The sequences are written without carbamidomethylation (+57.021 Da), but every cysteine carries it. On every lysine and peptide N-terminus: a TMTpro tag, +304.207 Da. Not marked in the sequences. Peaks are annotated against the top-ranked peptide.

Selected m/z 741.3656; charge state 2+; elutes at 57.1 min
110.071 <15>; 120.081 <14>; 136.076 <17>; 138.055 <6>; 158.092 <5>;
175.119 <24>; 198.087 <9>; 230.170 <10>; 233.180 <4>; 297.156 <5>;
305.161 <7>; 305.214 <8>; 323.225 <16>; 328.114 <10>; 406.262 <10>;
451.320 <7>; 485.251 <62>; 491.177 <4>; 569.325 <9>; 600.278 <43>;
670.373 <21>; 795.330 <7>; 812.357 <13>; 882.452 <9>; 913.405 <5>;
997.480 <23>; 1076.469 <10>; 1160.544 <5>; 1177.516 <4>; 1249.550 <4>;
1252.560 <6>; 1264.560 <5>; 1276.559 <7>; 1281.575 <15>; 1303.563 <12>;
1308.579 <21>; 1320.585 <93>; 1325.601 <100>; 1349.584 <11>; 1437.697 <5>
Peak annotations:
| m/z | ion |
|---|---|
| 485.25 | y3 |
| 600.28 | y4 |
| 175.12 | y1 |
| 997.48 | b6 |
| 670.37 | b3 |
| 136.08 | imm(Y) |
| 120.08 | imm(F) |
| 812.36 | y6 |
| 1076.47 | y8 |
| 328.11 | int(PDD) |
| 406.26 | b1 |
| 569.33 | b2 |
| 882.45 | b5 |
| 305.21 | cleaved tag |
| 795.33 | y6-17 |
| 305.16 | y2-17 |
| 913.41 | y7 |
| 158.09 | y1-17 |
| 1160.54 | b7 |
| 491.18 | int(PDDY) |
Top candidate: TYTPDDYFR
Chance of being right: 99%
Could also be: none in contention
Modified residues: only the fixed ones; Elemental formula: C62[13C]7H97N13[15N]2O21; Calculated mass: 1480.7159 Da; Error: +0.5 ppm; Share of listed intensity explained: 46%; Bond coverage: 7 of 8; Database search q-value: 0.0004; Protein: Synaptotagmin-17 (Syt17, Q62807); Position in protein: 147-155; Taxon: Rattus norvegicus

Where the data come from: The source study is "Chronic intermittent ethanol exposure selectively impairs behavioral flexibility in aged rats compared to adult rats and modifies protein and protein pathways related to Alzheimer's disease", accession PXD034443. The biological source of the sample is Rattus norvegicus. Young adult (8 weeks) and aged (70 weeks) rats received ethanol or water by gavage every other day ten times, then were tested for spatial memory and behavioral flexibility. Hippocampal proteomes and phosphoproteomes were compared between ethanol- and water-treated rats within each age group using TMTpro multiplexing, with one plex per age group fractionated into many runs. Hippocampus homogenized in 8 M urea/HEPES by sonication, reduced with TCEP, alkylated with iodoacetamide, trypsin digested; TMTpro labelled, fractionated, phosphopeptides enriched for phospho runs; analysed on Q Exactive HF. Peptides were produced with trypsin as the protease. Instrument used: Q Exactive HF.